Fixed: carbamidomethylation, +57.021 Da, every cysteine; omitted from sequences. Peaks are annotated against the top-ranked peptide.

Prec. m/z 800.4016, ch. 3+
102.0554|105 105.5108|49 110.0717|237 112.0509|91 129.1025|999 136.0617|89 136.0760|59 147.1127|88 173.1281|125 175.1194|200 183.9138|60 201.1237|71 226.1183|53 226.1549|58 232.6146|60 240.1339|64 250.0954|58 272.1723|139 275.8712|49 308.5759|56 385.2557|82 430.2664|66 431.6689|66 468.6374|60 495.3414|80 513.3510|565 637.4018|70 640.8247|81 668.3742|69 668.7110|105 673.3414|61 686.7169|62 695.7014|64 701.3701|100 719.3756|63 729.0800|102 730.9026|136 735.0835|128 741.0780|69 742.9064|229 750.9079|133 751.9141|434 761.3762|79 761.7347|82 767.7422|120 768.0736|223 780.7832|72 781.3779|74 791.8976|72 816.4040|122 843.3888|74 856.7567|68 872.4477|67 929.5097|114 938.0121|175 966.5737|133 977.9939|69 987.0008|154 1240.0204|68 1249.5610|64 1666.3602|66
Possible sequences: no confident match

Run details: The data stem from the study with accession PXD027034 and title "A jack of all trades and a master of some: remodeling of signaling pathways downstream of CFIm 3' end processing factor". The sample material stems from Homo sapiens. Sample details: material: cultured cells (cell line). The mass spectrometer used for acquisition was Q Exactive HF.